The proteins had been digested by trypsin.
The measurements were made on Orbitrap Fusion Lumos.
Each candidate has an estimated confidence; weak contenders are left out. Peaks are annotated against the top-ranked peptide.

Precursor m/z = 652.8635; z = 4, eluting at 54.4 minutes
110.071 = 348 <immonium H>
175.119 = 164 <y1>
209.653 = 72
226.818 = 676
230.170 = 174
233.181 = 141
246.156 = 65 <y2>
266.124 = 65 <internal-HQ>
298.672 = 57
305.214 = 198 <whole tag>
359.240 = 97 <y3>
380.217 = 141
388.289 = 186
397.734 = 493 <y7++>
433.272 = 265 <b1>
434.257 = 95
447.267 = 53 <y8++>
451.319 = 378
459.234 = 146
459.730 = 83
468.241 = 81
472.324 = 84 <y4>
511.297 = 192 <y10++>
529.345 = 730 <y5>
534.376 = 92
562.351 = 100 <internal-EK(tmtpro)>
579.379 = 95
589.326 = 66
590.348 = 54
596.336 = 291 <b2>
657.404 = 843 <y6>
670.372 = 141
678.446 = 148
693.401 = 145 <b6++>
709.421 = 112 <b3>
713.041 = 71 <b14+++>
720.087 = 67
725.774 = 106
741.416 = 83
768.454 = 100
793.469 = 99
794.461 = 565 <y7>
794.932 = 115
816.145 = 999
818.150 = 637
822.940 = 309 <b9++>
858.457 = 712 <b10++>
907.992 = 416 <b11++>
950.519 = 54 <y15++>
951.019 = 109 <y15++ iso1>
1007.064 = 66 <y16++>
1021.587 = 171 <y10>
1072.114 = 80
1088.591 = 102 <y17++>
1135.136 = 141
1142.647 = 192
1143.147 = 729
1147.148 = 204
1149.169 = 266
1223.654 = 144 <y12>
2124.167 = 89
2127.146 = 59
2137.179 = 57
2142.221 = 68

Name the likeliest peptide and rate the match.
1) (tmtpro)-QYLDEK(tmtpro)SDGAVHQGIIAR: near certain, 99%

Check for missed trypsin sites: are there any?
Yes, 1: after K6.